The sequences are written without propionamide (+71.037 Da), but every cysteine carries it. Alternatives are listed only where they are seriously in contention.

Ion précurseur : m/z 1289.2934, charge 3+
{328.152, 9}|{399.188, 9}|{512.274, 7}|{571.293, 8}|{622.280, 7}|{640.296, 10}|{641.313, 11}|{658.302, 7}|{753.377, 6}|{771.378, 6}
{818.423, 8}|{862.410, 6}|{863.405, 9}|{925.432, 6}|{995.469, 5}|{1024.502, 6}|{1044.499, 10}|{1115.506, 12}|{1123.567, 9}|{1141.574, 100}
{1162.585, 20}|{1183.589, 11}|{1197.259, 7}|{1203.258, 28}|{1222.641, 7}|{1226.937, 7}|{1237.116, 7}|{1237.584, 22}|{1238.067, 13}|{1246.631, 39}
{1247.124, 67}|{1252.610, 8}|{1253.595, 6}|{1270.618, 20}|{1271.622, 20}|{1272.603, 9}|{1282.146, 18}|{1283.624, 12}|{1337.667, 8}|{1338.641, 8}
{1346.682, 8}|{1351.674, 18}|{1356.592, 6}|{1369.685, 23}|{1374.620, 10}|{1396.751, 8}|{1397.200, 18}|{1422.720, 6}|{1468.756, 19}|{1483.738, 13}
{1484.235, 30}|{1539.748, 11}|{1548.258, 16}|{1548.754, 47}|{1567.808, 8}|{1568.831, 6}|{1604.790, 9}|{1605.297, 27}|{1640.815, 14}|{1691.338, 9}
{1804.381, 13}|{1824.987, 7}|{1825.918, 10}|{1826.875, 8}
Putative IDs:
- STAPETAIECTQAPAPASEDEKVVVEPPEGEEKVEK, probability 0.90
Monoisotopic mass: 3864.8463 Da
Intensity explained: 70%
Bonds covered: 13 of 35
Taxon: Homo sapiens
Neutral mass: 3864.858 Da
Stretches of unproven order: S1-A7, C10-Q12, P14-A15, P16-D20, E21-K22, P27-E29, G30-K36
Assigned peaks:
mz,ion
1141.574,y(10)
1247.124,y(23)^2 13C
1548.754,y(28)^2 13C
1246.631,y(23)^2
1484.235,y(27)^2 13C
1605.297,y(29)^2 13C
1369.685,y(12)
1162.585,y(21)^2
1270.618,y(11)
1271.622,y(11) 13C
1468.756,y(13)
1351.674,y(12)-H2O
1282.146,y(24)^2
1548.258,y(28)^2
1483.738,y(27)^2
1283.624,precursor-NH3^3
1539.748,y(28)-NH3^2
641.313,PETAIE internal
1374.620,b(13)
640.296,b(7)-H2O
1604.790,y(29)^2
399.188,TAPE internal
1123.567,y(10)-H2O
328.152,PET internal
1337.667,y(25)-NH3^2
571.293,y(10)^2
1252.610,y(11)-H2O
818.423,y(7)
1567.808,y(14)
1824.987,y(16)
658.302,b(7)
512.274,PETAI internal
753.377,b(8)-H2O
771.378,b(8)
1356.592,b(13)-H2O
1253.595,y(11)-NH3

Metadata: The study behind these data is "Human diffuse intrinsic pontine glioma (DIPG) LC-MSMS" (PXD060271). The origin of the sample is Homo sapiens. Digestion of the proteins employed trypsin. The measurements used Q Exactive HF as the mass spectrometer and HCD for fragmentation.